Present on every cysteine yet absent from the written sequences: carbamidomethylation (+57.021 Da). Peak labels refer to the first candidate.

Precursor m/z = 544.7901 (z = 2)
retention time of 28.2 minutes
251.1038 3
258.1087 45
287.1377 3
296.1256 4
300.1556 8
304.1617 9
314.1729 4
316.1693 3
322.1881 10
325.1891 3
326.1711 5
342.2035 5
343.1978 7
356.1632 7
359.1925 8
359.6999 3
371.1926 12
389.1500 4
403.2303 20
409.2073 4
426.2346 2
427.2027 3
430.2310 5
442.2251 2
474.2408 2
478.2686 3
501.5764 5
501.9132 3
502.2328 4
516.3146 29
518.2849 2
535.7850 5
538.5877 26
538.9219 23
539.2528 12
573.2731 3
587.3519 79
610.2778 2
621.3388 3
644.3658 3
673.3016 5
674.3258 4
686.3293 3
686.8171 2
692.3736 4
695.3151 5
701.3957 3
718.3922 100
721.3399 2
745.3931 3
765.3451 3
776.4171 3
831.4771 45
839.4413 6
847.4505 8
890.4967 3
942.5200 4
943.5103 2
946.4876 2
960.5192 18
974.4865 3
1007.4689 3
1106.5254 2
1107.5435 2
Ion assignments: 304.1617 (y2 +ER), 403.2303 (y3 +V), 516.3146 (y4 +L), 587.3519 (y5 +A), 718.3922 (y6 +M), 359.6999 (y6^2), 831.4771 (y7 +L), 960.5192 (y8 +E), 258.1087 (b3 +GAE), 371.1926 (b4 +L), 502.2328 (b5 +M), 573.2731 (b6 +A), 287.1377 (y2-17), 343.1978 (a4), 474.2408 (a5), 535.7850 (prec-18^2), 314.1729 (internal AEL), 316.1693 (internal LMA), 342.2035 (internal LVE)
Interpretation: GAELMALVER
Est. probability: 0.99
Modified residues: none
Calculated monoisotopic mass: 1087.5696 Da
Mass error: -3.6 ppm
Matched intensity: 64%
Protein: Response regulator (MXAN_5656, Q1D0M9)
Protein positions: 115-124
Precursor neutral mass: 1087.566 Da
Stretches of unproven order: G1-A2, E9-R10

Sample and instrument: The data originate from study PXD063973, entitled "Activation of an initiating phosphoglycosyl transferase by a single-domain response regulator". Sample organism: Myxococcus xanthus DK 1622. Sample conditions: strain: DK1622 background; material: cells. Digestion of the proteins employed trypsin. The instrument in this experiment was Orbitrap Exploris 480; ions were fragmented by HCD.